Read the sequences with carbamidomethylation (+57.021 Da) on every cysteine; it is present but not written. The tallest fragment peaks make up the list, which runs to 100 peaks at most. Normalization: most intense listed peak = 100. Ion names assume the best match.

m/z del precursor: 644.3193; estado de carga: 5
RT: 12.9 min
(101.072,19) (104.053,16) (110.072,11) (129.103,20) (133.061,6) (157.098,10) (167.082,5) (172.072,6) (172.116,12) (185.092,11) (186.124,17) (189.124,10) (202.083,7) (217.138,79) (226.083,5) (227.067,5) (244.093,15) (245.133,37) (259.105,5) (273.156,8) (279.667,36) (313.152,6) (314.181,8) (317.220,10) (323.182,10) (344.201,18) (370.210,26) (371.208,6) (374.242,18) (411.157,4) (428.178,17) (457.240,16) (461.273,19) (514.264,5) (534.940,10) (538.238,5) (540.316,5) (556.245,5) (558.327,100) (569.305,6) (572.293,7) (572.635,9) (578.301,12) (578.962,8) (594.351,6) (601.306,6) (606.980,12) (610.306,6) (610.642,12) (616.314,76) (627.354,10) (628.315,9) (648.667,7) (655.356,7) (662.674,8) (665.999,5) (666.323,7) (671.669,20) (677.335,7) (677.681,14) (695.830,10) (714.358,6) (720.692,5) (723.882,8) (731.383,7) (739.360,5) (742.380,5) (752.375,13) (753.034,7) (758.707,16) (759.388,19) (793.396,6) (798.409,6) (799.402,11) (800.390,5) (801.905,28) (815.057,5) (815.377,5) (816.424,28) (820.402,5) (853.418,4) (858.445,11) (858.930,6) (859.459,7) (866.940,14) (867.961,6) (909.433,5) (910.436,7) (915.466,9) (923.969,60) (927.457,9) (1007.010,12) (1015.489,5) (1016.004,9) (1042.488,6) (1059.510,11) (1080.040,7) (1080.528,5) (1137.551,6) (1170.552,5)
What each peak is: y2 +GL at 189.124, y3 +K at 317.220, y4 +G at 374.242, y5 +S at 461.273, y6 +P at 558.327, y6²⁺ at 279.667, y7²⁺ +S at 323.182, y9 +GN at 816.424, y11 +DQ at 1059.510, b2 +MI at 245.133, b3 +V at 344.201, b5 +IH at 594.351, b12²⁺ at 655.356, b13²⁺ +H at 723.882, b16²⁺ +GTQ at 866.940, b16³⁺ at 578.301, b17²⁺ +N at 923.969, b17³⁺ at 616.314, b18³⁺ +P at 648.667, b19²⁺ +S at 1016.004, b19³⁺ at 677.681, b20²⁺ +Q at 1080.040, b21²⁺ +D at 1137.551, b21³⁺ at 758.707, b23³⁺ +QG at 820.402, y6-H2O at 540.316, y7-H2O at 627.354, y7-H2O²⁺ at 314.181, y8-NH3 at 742.380, y9-H2O at 798.409, y9-NH3 at 799.402, y10-NH3 at 927.457, y11-NH3 at 1042.488, y12-NH3 at 1170.552, b19-H2O²⁺ at 1007.010, a2 at 217.138, PS-CO internal at 157.098, PS-H2O internal at 167.082, GN internal at 172.072, PS internal at 185.092, KG internal at 186.124, NS internal at 202.083, QD internal at 244.093, GNS internal at 259.105, SGK internal at 273.156, PSQ internal at 313.152, PSGK internal at 370.210, KGGQ internal at 371.208, PSQD internal at 428.178, imm(Q) at 101.072, imm(M) at 104.053, imm(H) at 110.072
Candidate peptides:
- MIVIHHKGGQAHHGTQNPSQDQGNSPSGKGL, firm
Molecular formula: C134H213N47O44S; Precursor error: +0.2 ppm; Share of listed intensity explained: 69%; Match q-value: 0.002; Precursor neutral mass: 3216.560 Da; Termini: one end was not made by the enzyme; Residues whose order the peaks leave open: M1-I2, I4-H5, H6-H12, G14-Q16, G30-L31

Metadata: Sample from Homo sapiens. Experimental condition: material: sperm; extract: acid-extracted protamines, gel bands of protamine 1 and 2. Digested with chymotrypsin. The instrument was Orbitrap Fusion Lumos.